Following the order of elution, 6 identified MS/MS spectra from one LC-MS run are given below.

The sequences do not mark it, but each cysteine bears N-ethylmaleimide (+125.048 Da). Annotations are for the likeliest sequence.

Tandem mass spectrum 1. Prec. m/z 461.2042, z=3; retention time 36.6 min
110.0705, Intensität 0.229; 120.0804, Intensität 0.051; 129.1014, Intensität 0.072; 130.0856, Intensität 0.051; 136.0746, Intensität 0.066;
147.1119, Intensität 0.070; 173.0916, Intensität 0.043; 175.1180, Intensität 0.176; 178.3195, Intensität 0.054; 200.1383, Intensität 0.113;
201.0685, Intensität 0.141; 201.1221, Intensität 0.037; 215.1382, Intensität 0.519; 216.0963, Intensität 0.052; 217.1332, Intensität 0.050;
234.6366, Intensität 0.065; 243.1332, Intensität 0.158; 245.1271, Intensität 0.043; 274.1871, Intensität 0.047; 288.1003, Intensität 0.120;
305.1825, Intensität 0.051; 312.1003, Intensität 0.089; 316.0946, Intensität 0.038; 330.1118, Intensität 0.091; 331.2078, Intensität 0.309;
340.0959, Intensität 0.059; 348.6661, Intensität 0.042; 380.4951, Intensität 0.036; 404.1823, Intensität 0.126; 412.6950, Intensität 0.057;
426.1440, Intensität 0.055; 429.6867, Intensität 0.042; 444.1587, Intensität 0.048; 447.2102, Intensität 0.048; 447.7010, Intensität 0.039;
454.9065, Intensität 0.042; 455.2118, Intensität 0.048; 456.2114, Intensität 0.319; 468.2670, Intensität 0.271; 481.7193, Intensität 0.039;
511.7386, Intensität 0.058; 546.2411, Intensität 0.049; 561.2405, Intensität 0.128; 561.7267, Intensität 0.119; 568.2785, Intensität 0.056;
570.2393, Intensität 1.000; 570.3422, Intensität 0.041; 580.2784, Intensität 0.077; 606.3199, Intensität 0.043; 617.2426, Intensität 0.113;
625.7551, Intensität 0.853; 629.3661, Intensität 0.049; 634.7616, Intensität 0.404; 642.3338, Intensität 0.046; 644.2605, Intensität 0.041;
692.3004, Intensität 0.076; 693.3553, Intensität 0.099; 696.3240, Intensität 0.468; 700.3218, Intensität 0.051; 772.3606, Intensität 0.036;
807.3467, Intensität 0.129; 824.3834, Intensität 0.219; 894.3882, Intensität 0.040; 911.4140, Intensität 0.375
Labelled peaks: y1 +R at 175.1180, y2 +V at 274.1871, y3 +G at 331.2078, y4 +H at 468.2670, y4²⁺ at 234.6366, y5 +C at 696.3240, y5²⁺ at 348.6661, y6 +Q at 824.3834, y6²⁺ at 412.6950, y7 +S at 911.4140, y7²⁺ at 456.2114, y8²⁺ +C at 570.2393, y8³⁺ at 380.4951, y9²⁺ +E at 634.7616, b2 +LE at 243.1332, y6-NH3²⁺ at 404.1823, y7-NH3 at 894.3882, y7-H2O²⁺ at 447.2102, y7-NH3²⁺ at 447.7010, y8-NH3²⁺ at 561.7267, y9-H2O²⁺ at 625.7551, a2 at 215.1382, int SQ at 216.0963, int CS-CO at 288.1003, int CS at 316.0946, H immonium at 110.0705
Interpretation: LECSQCHGVR [high]

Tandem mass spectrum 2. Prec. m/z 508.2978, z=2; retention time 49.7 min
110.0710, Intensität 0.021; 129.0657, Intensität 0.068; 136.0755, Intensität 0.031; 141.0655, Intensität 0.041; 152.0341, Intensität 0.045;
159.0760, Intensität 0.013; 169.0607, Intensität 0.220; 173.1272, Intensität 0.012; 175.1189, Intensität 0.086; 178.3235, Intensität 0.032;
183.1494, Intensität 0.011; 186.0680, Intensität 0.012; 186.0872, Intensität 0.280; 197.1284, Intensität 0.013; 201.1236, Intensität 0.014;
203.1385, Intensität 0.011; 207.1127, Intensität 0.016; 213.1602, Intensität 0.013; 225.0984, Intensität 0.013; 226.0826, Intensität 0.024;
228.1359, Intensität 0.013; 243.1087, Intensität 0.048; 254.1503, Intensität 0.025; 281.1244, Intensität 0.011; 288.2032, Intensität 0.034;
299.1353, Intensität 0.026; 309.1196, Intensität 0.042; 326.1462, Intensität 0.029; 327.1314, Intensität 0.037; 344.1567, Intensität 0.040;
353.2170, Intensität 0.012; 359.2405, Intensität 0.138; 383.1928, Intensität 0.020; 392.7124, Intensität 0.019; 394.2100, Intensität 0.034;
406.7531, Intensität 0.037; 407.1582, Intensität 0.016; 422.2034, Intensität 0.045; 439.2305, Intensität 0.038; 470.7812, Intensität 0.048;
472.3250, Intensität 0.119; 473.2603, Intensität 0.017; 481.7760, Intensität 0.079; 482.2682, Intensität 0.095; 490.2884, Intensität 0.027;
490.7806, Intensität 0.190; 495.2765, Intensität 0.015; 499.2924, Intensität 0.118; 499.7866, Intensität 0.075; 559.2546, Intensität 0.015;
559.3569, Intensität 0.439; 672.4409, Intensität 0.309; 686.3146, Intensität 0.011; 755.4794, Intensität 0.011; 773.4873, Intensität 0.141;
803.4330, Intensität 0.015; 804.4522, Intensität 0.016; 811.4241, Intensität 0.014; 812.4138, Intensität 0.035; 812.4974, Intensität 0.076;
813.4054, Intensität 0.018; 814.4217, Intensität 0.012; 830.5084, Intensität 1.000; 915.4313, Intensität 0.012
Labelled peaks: y1 +R at 175.1189, y2 +I at 288.2032, y3 +A at 359.2405, y4 +I at 472.3250, y5 +S at 559.3569, y6 +L at 672.4409, y7 +T at 773.4873, y8 +G at 830.5084, b2 +GQ at 186.0872, b3 +G at 243.1087, b4 +T at 344.1567, y7-H2O at 755.4794, y8-H2O at 812.4974, y8-H2O²⁺ at 406.7531, y9-H2O²⁺ at 470.7812, b2-NH3 at 169.0607, b3-H2O at 225.0984, b3-NH3 at 226.0826, b4-H2O at 326.1462, b4-NH3 at 327.1314, b5-H2O at 439.2305, precursor-H2O²⁺ at 499.2924, precursor-NH3²⁺ at 499.7866, int GT-H2O at 141.0655, int GT at 159.0760, int LS-CO at 173.1272, int LS at 201.1236
Interpretation: GQGTLSIAIR [high]

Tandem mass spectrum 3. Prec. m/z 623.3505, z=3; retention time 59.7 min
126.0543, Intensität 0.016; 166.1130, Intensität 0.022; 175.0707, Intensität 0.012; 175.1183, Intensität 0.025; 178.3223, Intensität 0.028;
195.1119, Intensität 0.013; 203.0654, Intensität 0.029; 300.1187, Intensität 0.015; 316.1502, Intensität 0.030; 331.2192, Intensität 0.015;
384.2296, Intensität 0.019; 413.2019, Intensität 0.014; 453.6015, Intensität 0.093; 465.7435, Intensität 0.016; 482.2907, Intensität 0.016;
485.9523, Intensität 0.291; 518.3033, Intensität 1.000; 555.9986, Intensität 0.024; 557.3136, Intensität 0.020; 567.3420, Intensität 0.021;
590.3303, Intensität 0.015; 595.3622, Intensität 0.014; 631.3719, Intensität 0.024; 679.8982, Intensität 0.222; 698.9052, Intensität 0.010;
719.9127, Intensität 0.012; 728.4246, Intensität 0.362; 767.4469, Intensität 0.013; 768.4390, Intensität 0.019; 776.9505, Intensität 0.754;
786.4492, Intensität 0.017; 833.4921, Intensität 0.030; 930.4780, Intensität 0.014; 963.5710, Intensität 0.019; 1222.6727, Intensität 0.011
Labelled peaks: y1 +R at 175.1183, y2 +R at 331.2192, y2²⁺ at 166.1130, y4 +PE at 557.3136, y6 +PL at 767.4469, y6²⁺ at 384.2296, y8 +PV at 963.5710, y8²⁺ at 482.2907, y10²⁺ +AV at 567.3420, y11²⁺ +Q at 631.3719, y12²⁺ +P at 679.8982, y13²⁺ +P at 728.4246, y14²⁺ +P at 776.9505, y14³⁺ at 518.3033, y15²⁺ +I at 833.4921, y15³⁺ at 555.9986, b2 +SD at 203.0654, b3 +I at 316.1502, b4 +P at 413.2019, y13-NH3²⁺ at 719.9127, y14-NH3²⁺ at 768.4390, a2 at 175.0707, int PP at 195.1119, int PPPQAV at 590.3303
Interpretation: SDIPPPQAVPVPLPERR [high]

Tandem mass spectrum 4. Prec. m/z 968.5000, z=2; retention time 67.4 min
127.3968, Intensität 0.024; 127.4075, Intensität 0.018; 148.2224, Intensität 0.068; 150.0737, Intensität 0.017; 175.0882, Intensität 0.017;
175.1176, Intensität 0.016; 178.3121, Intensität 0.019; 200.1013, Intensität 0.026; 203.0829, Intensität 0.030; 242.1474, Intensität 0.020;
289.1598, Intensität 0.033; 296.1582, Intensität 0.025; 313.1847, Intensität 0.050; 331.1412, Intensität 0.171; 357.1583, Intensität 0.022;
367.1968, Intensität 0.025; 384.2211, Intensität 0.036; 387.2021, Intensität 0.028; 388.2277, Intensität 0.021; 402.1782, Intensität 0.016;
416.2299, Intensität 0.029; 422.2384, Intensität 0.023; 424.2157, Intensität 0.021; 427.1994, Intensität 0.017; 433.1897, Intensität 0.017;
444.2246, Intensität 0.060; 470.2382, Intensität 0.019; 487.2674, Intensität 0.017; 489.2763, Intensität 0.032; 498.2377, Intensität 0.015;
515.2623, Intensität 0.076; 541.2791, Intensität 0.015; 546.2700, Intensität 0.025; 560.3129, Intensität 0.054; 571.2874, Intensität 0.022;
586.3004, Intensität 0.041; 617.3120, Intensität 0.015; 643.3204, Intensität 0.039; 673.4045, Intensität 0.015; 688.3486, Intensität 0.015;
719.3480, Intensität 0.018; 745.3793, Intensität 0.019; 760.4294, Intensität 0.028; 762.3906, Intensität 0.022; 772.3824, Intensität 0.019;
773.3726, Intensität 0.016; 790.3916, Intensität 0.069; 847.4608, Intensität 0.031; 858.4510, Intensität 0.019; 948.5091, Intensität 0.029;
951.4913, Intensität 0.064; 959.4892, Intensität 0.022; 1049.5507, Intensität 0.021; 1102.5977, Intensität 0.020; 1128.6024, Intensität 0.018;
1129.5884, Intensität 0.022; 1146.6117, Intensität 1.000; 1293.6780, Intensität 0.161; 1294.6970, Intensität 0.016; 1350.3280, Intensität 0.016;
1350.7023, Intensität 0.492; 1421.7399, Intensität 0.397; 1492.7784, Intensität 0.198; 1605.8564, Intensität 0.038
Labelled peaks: y1 +R at 175.1176, y2 +N at 289.1598, y3 +V at 388.2277, y4 +T at 489.2763, y5 +A at 560.3129, y6 +I at 673.4045, y7 +S at 760.4294, y8 +S at 847.4608, y9 +T at 948.5091, y10 +T at 1049.5507, y11 +P at 1146.6117, y12 +F at 1293.6780, y13 +G at 1350.7023, y14 +A at 1421.7399, y15 +A at 1492.7784, y16 +L at 1605.8564, b2 +MA at 203.0829, b3 +Q at 331.1412, b4 +L at 444.2246, b5 +A at 515.2623, b6 +A at 586.3004, b7 +G at 643.3204, b8 +F at 790.3916, y11-H2O at 1128.6024, y11-NH3 at 1129.5884, y17-H2O²⁺ at 858.4510, b4-NH3 at 427.1994, b5-NH3 at 498.2377, b8-H2O at 772.3824, b8-NH3 at 773.3726, a2 at 175.0882, a4 at 416.2299, a5 at 487.2674, a8 at 762.3906, precursor-H2O²⁺ at 959.4892, int AQ at 200.1013, int QL at 242.1474, int AQL at 313.1847, int AQLA at 384.2211
Interpretation: MAQLAAGFPTTSSIATVNR [high]

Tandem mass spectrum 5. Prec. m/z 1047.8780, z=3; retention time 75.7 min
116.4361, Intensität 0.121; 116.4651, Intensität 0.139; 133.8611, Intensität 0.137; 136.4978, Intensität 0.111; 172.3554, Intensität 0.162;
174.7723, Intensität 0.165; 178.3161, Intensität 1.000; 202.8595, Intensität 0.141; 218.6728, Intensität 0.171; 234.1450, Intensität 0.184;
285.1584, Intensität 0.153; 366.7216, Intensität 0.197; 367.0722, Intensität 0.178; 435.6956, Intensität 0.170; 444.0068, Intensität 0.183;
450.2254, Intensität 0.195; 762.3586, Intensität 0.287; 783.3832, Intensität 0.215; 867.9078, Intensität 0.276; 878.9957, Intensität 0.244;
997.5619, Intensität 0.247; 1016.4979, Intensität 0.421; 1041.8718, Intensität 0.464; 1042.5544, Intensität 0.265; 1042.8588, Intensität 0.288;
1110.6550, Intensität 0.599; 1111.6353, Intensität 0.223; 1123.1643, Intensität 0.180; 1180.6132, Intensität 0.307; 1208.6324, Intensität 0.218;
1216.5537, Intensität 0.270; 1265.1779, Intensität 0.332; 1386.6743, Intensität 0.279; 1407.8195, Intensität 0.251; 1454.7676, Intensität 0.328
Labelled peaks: y2 +SK at 234.1450, y4 +SE at 450.2254, y7 +GLY at 783.3832, y11 at 1216.5537, y13 +GL at 1386.6743, y14²⁺ +H at 762.3586, y16²⁺ +PN at 867.9078, y19²⁺ +PLS at 1016.4979, b9 at 997.5619, b10 +L at 1110.6550, b13 +PLS at 1407.8195, b23²⁺ at 1208.6324, b24²⁺ +L at 1265.1779, b27²⁺ +YSE at 1454.7676, precursor-H2O³⁺ at 1041.8718
Interpretation: LTTRPTEVVLPLSPNHGLFGNDGLYSESK [fairly high]

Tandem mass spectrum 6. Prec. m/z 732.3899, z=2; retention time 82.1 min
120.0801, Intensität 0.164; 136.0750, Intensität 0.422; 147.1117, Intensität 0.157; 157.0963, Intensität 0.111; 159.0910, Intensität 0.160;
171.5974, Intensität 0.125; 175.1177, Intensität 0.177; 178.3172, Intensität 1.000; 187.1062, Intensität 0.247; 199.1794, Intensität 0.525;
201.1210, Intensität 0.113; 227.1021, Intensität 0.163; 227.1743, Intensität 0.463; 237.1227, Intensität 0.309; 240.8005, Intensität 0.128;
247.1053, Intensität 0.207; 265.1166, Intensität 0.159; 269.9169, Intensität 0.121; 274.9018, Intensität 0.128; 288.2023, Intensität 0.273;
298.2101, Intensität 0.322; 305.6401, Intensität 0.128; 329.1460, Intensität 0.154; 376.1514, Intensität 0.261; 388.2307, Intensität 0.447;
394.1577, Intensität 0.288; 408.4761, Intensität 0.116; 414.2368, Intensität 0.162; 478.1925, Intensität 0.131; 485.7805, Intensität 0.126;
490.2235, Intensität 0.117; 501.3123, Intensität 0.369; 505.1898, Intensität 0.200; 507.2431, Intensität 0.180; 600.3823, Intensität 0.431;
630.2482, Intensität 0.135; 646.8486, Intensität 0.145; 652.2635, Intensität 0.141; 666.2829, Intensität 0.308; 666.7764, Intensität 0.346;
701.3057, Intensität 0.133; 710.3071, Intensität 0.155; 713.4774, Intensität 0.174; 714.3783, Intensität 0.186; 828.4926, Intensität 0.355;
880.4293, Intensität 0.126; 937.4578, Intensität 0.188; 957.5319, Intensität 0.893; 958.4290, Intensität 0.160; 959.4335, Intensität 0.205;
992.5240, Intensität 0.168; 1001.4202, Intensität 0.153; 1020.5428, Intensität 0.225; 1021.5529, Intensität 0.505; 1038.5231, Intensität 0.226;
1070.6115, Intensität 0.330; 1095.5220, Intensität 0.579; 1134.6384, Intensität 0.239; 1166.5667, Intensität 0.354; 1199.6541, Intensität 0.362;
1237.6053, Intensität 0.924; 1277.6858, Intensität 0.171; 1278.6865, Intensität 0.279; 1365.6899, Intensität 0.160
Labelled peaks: y4 at 388.2307, y5 +I at 501.3123, y6 +V at 600.3823, y7 +I at 713.4774, y8 +D at 828.4926, y9 +E at 957.5319, y10 +I at 1070.6115, y11 +E at 1199.6541, b2 +YT at 265.1166, b3 +E at 394.1577, b4 +I at 507.2431, b2-H2O at 247.1053, b3-H2O at 376.1514, a2 at 237.1227, Y immonium at 136.0750
Interpretation: YTEIEDIVIGGRV [high]

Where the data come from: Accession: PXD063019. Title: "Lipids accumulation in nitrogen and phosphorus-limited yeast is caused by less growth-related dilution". Organisms in this study: Yarrowia lipolytica and Rhodotorula toruloides. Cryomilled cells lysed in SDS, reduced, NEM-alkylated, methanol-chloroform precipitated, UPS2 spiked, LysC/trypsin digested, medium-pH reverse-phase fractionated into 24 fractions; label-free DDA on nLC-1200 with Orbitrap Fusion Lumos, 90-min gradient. Proteolytic enzyme: trypsin. Fragmentation by HCD.